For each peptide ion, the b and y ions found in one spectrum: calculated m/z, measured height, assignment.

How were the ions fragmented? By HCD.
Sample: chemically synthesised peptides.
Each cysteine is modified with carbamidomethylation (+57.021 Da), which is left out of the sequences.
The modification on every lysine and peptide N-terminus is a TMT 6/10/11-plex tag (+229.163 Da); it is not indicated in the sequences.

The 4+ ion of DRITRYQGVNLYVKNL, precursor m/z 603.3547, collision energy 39
• 132.1019 [7] y(1)+
• 246.1448 [5] y(2)+
• 251.1528 [5] b(2)++
• 291.1819 [1] b(5)+++
• 345.1971 [29] b(1)+
• 388.2225 [3] b(7)+++
• 407.2297 [9] b(8)+++
• 436.2692 [3] b(5)++
• 440.2525 [9] b(9)+++
• 478.2668 [77] b(10)+++
• 501.2982 [13] b(2)+
• 515.9615 [14] b(11)+++
• 517.8008 [6] b(6)++
• 565.9963 [1] y(12)+++
• 570.3159 [4] b(12)+++
• 581.8301 [4] b(7)++
• 603.4027 [58] y(3)+
• 610.3409 [13] b(8)++
• 614.3823 [5] b(3)+
• 637.3735 [12] y(14)+++
• 659.8751 [13] b(9)++
• 689.4072 [2] y(15)+++
• 702.4711 [26] y(4)+
• 715.4300 [2] b(4)+
• 716.8965 [100] b(10)++
• 722.4247 [6] b(14)+++
• 760.4390 [20] b(15)+++
• 773.4386 [20] b(11)++
• 854.9703 [10] b(12)++
• 865.5345 [5] y(5)+
• 904.5045 [5] b(13)++

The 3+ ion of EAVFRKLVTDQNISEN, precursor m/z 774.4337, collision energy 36
• 133.0608 [77] y(1)+
• 262.1034 [11] y(2)+
• 349.1354 [16] y(3)+
• 359.2128 [20] b(1)+
• 416.7476 [5] b(5)++
• 430.2499 [9] b(2)+
• 462.2195 [2] y(4)+
• 529.3184 [11] b(3)+
• 595.3765 [5] b(6)++
• 651.9185 [11] b(7)++
• 676.3867 [5] b(4)+
• 701.4528 [11] b(8)++
• 751.9766 [7] b(9)++
• 809.4901 [73] b(10)++
• 832.4879 [2] b(5)+
• 873.5193 [23] b(11)++
• 930.5408 [100] b(12)++
• 987.0828 [9] b(13)++
• 1030.5989 [7] b(14)++
• 1095.1201 [2] b(15)++

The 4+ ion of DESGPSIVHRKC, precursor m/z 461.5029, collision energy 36
• 179.0485 [5] y(1)+
• 345.1971 [39] b(1)+
• 346.7074 [5] y(3)++
• 409.2394 [6] y(8)+++
• 415.2368 [26] y(4)++
• 464.7711 [50] y(5)++
• 474.2397 [42] b(2)+
• 521.3131 [35] y(6)++
• 536.3064 [10] y(2)+
• 561.2718 [31] b(3)+
• 564.8291 [100] y(7)++
• 613.3555 [24] y(8)++
• 618.2932 [64] b(4)+
• 641.8662 [6] y(9)++
• 802.3781 [5] b(6)+
• 829.4664 [1] y(4)+

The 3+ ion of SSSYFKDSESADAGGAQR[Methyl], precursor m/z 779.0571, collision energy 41
• 189.1346 [62] y(1)+
• 317.2022 [25] b(1)+
• 388.2303 [2] y(3)+
• 404.2343 [15] b(2)+
• 445.2518 [5] y(4)+
• 491.2663 [25] b(3)+
• 502.2732 [9] y(5)+
• 573.3104 [100] y(6)+
• 579.8316 [10] b(6)++
• 637.3451 [35] b(7)++
• 654.3297 [25] b(4)+
• 680.8611 [6] b(8)++
• 688.3373 [8] y(7)+
• 745.3824 [11] b(9)++
• 759.3744 [7] y(8)+
• 767.8866 [3] y(13)++
• 788.8984 [7] b(10)++
• 801.3980 [14] b(5)+
• 824.4169 [4] b(11)++
• 841.4208 [4] y(14)++
• 846.4064 [17] y(9)+
• 881.9304 [25] b(12)++
• 917.4490 [3] b(13)++
• 945.9597 [4] b(14)++
• 966.4684 [3] y(16)++
• 974.4705 [7] b(15)++
• 975.4490 [8] y(10)+
• 1009.9845 [4] y(17)++
• 1062.4811 [27] y(11)+
• 1177.5079 [9] y(12)+

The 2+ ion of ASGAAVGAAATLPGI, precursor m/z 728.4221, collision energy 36
• 189.1234 [3] y(2)+
• 286.1761 [100] y(3)+
• 301.2073 [5] b(1)+
• 388.2393 [3] b(2)+
• 399.2602 [3] y(4)+
• 516.2979 [11] b(4)+
• 571.3450 [36] y(6)+
• 587.3350 [37] b(5)+
• 686.4034 [38] b(6)+
• 743.4249 [31] b(7)+
• 814.4620 [33] b(8)+
• 885.4991 [23] b(9)+
• 956.5363 [17] b(10)+
• 1057.5840 [13] b(11)+
• 1170.6680 [4] b(12)+

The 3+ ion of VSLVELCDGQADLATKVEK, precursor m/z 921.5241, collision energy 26
• 329.2386 [47] b(1)+
• 376.2757 [47] y(1)+
• 416.2707 [44] b(2)+
• 481.3260 [11] y(4)++
• 505.3183 [31] y(2)+
• 529.3547 [55] b(3)+
• 531.8498 [24] y(5)++
• 567.3683 [20] y(6)++
• 604.3867 [30] y(3)+
• 623.9104 [100] y(7)++
• 628.4232 [60] b(4)+
• 681.4238 [9] y(8)++
• 716.9424 [12] y(9)++
• 757.4657 [88] b(5)+
• 780.9717 [5] y(10)++
• 809.4824 [80] y(11)++
• 866.9959 [12] y(12)++
• 870.5498 [45] b(6)+
• 947.0112 [20] y(13)++
• 961.6447 [17] y(4)+
• 1003.5533 [27] y(14)++
• 1030.5804 [18] b(7)+
• 1062.6923 [28] y(5)+
• 1068.0746 [24] y(15)++
• 1080.0928 [11] b(16)++
• 1117.6088 [14] y(16)++
• 1129.6270 [5] b(17)++
• 1133.7294 [29] y(6)+
• 1145.6074 [52] b(8)+
• 1174.1508 [8] y(17)++
• 1194.1483 [10] b(18)++
• 1202.6288 [12] b(9)+
• 1217.6669 [24] y(18)++
• 1246.8135 [15] y(7)+
• 1330.6874 [10] b(10)+
• 1361.8405 [15] y(8)+
• 1401.7245 [6] b(11)+
• 1432.8776 [15] y(9)+
• 1516.7515 [29] b(12)+
• 1617.9576 [8] y(11)+
• 1629.8356 [5] b(13)+
• 1893.0151 [3] y(13)+